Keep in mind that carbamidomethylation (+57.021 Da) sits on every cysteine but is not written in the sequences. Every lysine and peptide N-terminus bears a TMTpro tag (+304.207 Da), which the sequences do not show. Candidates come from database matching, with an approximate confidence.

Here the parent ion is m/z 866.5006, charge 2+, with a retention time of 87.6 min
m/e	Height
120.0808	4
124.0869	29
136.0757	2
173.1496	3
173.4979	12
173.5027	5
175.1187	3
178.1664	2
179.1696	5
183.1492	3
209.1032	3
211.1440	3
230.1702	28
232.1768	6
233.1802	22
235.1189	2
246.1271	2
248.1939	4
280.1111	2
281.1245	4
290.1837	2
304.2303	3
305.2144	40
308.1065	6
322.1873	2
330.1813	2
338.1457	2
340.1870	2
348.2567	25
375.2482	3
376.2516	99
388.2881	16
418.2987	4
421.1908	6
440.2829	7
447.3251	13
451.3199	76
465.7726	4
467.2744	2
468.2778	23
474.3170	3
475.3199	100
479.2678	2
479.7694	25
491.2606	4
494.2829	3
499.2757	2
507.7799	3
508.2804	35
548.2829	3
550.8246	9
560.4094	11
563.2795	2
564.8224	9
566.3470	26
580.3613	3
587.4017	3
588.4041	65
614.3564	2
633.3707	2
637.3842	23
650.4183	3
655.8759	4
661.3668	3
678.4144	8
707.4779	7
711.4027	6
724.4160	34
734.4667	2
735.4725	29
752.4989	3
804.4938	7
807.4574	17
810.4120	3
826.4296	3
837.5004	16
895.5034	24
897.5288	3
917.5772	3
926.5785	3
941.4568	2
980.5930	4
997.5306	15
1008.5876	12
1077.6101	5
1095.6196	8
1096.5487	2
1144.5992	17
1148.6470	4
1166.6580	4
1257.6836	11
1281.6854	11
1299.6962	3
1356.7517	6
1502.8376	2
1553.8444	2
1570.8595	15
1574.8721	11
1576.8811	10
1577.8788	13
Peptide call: AVIFCLSADK (prob. 0.99)
Modified residues: only the fixed ones; Calculated monoisotopic mass: 1730.9886 Da; Precursor error: -1.1 ppm; Cleavages seen: 9 of 9; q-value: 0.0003; Neutral mass: 1730.987 Da; Residues the ladder does not order: none
Assigned peaks: 475.3199 [b2], 376.2516 [b1], 451.3199 [y1], 588.4041 [b3], 305.2144 [cleaved tag], 724.4160 [y4], 735.4725 [b4], 566.3470 [y2], 348.2567 [a1], 895.5034 [b5], 637.3842 [y3], 1144.5992 [y7], 837.5004 [y5], 997.5306 [y6], 447.3251 [a2], 1008.5876 [b6], 1281.6854 [b9], 1257.6836 [y8], 560.4094 [a3], 1095.6196 [b7], 707.4779 [a4], 308.1065 [int. FC], 421.1908 [int. IFC], 1356.7517 [y9], 1077.6101 [b7-H2O], 120.0808 [imm F], 1166.6580 [b8], 1148.6470 [b8-H2O], 980.5930 [a6], 280.1111 [int. FC-CO]

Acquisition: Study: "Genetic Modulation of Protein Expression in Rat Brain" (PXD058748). The sample analysed here came from Rattus norvegicus. Conditions of this sample: material: whole brain. Protein cleavage by trypsin. Instrument and fragmentation method: Orbitrap Fusion, HCD.